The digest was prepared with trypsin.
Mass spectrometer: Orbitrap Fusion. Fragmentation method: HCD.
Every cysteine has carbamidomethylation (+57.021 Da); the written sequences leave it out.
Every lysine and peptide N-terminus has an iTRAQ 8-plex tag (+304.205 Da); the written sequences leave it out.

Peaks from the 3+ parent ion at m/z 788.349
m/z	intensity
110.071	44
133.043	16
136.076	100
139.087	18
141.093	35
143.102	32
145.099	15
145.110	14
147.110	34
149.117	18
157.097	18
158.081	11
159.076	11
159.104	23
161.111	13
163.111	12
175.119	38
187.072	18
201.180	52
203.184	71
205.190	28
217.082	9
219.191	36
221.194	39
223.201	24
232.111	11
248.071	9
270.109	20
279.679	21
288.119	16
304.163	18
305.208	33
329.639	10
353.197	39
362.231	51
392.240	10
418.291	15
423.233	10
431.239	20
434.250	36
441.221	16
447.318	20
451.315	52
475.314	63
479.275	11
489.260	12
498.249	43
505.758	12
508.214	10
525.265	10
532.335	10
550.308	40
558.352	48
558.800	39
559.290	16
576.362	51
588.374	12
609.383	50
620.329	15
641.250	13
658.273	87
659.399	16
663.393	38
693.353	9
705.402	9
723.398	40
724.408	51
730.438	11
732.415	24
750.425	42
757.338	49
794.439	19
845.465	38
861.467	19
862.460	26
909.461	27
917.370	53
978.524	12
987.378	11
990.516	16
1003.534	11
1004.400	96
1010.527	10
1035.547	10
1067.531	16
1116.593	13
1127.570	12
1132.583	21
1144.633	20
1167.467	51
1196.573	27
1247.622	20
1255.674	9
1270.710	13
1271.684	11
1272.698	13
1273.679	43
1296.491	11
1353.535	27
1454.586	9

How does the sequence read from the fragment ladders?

For the precursor at m/z 788.349 in charge state 3+, the neutral mass is 2362.025 Da.

y ladder as read from the C-terminus, with water plus a proton (19.018) as the base:
y1 175.119: +156.101 = R
y2 304.163: +129.044 = E
y3 441.221: +137.058 = H
y4 498.249: +57.028 = G
y5 658.273: +160.024 = C(+57.02)
y6 757.338: +99.065 = V
y7 917.370: +160.032 = C(+57.02)
y8 1004.400: +87.030 = S
y9 1167.467: +163.067 = Y
y10 1296.491: +129.024 = E
MH+ minus the last y ion: 1066.54 = an open gap

b series, reading in from the N-terminus, initial value a proton (1.007):
b1 362.231: +361.224 = G with the terminal +304.21
b2 475.314: +113.083 = L/I
b3 576.362: +101.048 = T
b4 723.398: +147.036 = M(+15.99)
b5 794.439: +71.041 = A
b6 909.461: +115.022 = D
b7 1010.527: +101.066 = T
b8 1067.531: +57.004 = G
b9 1196.573: +129.042 = E

The matching peptide is GLTM(+15.99)ADTGEYSCVCGHER; 2362.029 Da is its calculated mass. The mass differences alone cannot distinguish L from I.

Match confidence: 99%
Assigned peaks: 175.119 is y(1), 304.163 is y(2), 441.221 is y(3), 498.249 is y(4), 658.273 is y(5), 329.639 is y(5)^2+, 757.338 is y(6), 917.370 is y(7), 1004.400 is y(8), 1167.467 is y(9), 1296.491 is y(10), 1353.535 is y(11), 1454.586 is y(12), 362.231 is b(1), 475.314 is b(2), 576.362 is b(3), 723.398 is b(4), 794.439 is b(5), 909.461 is b(6), 1010.527 is b(7), 1067.531 is b(8), 1196.573 is b(9), 641.250 is y(5)-NH3, 987.378 is y(8)-NH3, 558.352 is b(3)-H2O, 659.399 is b(4)-CH4SO, 705.402 is b(4)-H2O, 730.438 is b(5)-CH4SO, 845.465 is b(6)-CH4SO, 1003.534 is b(8)-CH4SO, 1132.583 is b(9)-CH4SO, 447.318 is a(2), 159.076 is internal TG, 187.072 is internal AD, 217.082 is internal DT, 248.071 is internal SC, 270.109 is internal ADT-H2O, 288.119 is internal ADT, 110.071 is Imm-H, 133.043 is Imm-C(cam), 136.076 is Imm-Y